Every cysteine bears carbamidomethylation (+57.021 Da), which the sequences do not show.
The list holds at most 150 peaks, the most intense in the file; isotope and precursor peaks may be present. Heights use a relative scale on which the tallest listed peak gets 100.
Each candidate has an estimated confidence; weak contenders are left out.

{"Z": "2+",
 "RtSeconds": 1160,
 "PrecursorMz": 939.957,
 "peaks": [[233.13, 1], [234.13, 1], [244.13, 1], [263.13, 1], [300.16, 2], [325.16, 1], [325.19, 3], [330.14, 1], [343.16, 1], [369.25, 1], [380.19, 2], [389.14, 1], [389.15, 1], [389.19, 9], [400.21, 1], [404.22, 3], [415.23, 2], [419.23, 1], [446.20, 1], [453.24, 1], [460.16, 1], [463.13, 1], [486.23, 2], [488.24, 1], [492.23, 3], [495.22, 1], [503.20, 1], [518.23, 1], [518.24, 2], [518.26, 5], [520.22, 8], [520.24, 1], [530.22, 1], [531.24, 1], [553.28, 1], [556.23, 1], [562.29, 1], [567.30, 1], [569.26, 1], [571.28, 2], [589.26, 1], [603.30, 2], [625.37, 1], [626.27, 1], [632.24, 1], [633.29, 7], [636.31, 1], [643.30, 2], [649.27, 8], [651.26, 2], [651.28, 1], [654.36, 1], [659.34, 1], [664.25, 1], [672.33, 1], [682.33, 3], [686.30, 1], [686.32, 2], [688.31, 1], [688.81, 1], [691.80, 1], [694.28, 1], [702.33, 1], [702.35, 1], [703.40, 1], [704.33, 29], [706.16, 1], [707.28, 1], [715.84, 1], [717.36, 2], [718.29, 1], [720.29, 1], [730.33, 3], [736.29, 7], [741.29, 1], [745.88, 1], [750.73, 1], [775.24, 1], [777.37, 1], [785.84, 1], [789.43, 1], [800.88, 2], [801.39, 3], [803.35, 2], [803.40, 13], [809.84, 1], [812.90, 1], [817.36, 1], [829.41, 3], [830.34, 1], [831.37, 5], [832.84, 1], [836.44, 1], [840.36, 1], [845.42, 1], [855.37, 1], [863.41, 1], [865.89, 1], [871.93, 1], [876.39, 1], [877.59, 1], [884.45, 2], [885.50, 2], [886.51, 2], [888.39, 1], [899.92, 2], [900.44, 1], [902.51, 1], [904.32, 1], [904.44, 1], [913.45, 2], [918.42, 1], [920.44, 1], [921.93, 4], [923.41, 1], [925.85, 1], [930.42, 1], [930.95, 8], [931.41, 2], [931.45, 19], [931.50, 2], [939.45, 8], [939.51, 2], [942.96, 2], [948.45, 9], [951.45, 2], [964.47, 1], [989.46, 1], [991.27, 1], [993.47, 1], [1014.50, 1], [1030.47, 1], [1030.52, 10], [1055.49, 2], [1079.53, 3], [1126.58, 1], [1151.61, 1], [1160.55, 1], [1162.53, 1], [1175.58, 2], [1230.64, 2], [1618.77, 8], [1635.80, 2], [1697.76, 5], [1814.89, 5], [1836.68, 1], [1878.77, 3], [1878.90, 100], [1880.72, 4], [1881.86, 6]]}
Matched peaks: 404.22: y4 | 518.26: y5 | 633.29: y6 | 704.33: y7 | 803.40: y8 | 931.45: y9 | 1030.52: y10 | 1230.64: y12 | 745.88: y14^2 | 1618.77: y15 | 389.19: b3 | 520.22: b4 | 649.27: b5 | 736.29: b6 | 948.45: b8 | 1175.58: b10 | 686.32: y7-H2O | 913.45: y9-H2O | 1126.58: y11-NH3 | 800.88: y15-H2O^2 | 801.39: y15-NH3^2 | 325.19: b3-CH4SO | 503.20: b4-NH3 | 632.24: b5-NH3 | 718.29: b6-H2O | 831.37: b7-H2O | 884.45: b8-CH4SO | 930.42: b8-H2O | 931.41: b8-NH3 | 233.13: a2 | 492.23: a4 | 930.95: parent-H2O^2 | 1878.90: parent | 389.15: int QME
Putative peptide: M[Oxidation]IQMESLVQVADNTGAR - very strong
PTMs: oxidation on M1
Elemental formula: C76H131N23O28S2
Theoretical neutral mass: 1877.8975 Da
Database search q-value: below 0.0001
From protein: Large ribosomal subunit protein uL14 (rplN, B2UMS9)
Protein's organism: Akkermansia muciniphila
Order not fixed by the main ion series: M1-I2, T14-R17

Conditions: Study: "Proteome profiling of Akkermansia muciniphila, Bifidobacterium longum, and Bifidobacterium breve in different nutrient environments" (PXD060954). organism=Akkermansia muciniphila ATCC BAA-835. The protease here was trypsin. Measured on timsTOF Pro.